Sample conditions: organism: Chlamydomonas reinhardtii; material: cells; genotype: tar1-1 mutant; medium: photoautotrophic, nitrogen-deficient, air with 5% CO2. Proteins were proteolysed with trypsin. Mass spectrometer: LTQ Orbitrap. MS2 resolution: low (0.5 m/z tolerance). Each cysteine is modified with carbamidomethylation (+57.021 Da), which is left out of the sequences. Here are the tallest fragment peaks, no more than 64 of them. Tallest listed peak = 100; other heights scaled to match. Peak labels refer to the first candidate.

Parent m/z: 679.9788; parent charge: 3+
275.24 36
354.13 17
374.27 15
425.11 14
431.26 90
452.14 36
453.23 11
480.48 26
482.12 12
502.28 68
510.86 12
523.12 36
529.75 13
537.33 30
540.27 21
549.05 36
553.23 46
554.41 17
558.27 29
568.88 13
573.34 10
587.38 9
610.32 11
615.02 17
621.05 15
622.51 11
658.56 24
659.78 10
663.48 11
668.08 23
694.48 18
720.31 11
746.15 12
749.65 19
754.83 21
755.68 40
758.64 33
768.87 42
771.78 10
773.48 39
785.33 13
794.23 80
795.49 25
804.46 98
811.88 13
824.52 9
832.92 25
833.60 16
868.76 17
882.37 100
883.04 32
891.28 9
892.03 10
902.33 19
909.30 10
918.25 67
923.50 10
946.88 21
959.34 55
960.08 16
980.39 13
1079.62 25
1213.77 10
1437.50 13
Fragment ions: {"y(3)": 275.24, "y(4)": 374.27, "y(5)": 431.26, "y(6)": 502.28, "y(8)": 658.56, "y(9)": 773.48, "y(10)": 902.33, "y(11)": 959.34, "y(11)(2+)": 480.48, "y(12)(2+)": 529.75, "y(13)(2+)": 558.27, "y(15)(2+)": 622.51, "y(17)(2+)": 694.48, "y(19)(2+)": 758.64, "y(20)(2+)": 794.23, "b(5)": 452.14, "b(6)": 523.12, "b(12)": 923.50, "b(13)": 980.39, "b(14)": 1079.62, "b(14)(2+)": 540.27, "b(15)(2+)": 568.88, "b(18)": 1437.50, "b(19)(2+)": 768.87, "b(20)(2+)": 804.46, "b(21)(2+)": 832.92, "b(22)(2+)": 882.37, "b(23)(2+)": 918.25, "b(5)-98": 354.13, "b(6)-98": 425.11, "b(8)-98": 553.23, "b(9)-98": 610.32, "b(20)-98(2+)": 755.68, "b(22)-98(2+)": 833.60, "b(10) or b(20)-18(2+)": 795.49, "b(5) iso1": 453.23, "b(8)-98 iso1": 554.41}
Assignment: AGS[Phospho]GVAGAGSGAGVGEDGVAGVAGK
Posterior probability: 0.98
Monoisotopic mass: 2036.9164 Da; Backbone bonds with an ion: 16 of 24; Observed mass: 2036.915 Da; Residues whose order the peaks leave open: A1-V5, G7-A8, G9-S10, G11-A12, G24-K25